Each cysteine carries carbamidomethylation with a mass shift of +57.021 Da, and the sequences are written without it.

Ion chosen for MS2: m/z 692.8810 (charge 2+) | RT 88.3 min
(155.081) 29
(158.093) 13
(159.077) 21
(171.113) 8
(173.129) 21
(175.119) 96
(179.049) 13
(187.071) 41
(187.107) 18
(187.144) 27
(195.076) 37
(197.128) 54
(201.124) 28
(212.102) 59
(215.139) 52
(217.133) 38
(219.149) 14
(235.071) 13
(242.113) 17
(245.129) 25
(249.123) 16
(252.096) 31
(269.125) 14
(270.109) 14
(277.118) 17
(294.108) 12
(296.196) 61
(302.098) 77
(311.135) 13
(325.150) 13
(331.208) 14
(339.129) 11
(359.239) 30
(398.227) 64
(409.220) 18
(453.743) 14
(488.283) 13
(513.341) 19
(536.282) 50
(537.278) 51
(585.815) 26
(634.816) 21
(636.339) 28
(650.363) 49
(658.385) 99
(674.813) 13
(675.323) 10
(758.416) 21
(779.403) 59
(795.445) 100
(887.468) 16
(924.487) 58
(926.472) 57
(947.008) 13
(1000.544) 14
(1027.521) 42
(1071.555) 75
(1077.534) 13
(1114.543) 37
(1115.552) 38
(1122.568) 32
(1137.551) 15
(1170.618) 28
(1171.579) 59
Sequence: ITVFEHGIEAIR (prob. 99%)
Modifications: none
Share of listed intensity explained: 47%
Cleavages seen: 9 of 11
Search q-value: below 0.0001
Protein: Sulfite reductase, putative (SPO2634, Q5LQ62)
Position in protein: 252-263
Order taken from the database: G7-I8, A10-I11
Fragment matches:
m/z 795.445: y7
m/z 658.385: y6
m/z 175.119: y1
m/z 1071.555: y9
m/z 398.227: y7²⁺
m/z 296.196: b3-H2O
m/z 924.487: y8
m/z 197.128: b2-H2O
m/z 215.139: b2
m/z 536.282: y9²⁺
m/z 359.239: y3
m/z 1170.618: y10
m/z 201.124: internal TV
m/z 636.339: y11²⁺
m/z 187.144: a2
m/z 585.815: y10²⁺
m/z 173.129: internal TV-CO
m/z 277.118: internal FE
m/z 249.123: internal FE-CO
m/z 453.743: y8-H2O²⁺
m/z 158.093: y1-NH3
m/z 488.283: y4
m/z 171.113: internal GI
Probably co-isolated: NPGSTFEIQSFR, 2+, precursor 691.84. Ions: b2 212.102, b3 269.125, y3 409.220, y4 537.278, y5 650.363, y6 779.403, y7 926.472, y8 1027.521, y9 1114.543, y10 1171.579

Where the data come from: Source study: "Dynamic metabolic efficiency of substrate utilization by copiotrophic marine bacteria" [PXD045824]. Organisms in this study: Alteromonas macleodii and Ruegeria pomeroyi DSS-3. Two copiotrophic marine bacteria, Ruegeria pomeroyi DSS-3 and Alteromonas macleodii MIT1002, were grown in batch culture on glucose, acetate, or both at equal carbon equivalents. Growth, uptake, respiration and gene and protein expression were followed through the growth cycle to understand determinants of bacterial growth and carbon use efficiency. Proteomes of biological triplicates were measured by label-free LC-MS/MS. Recorded for this sample: strain: DSS-3; material: cells; medium: acetate. Enzyme used for proteolysis: trypsin. Measurements were performed with Orbitrap Fusion as the instrument.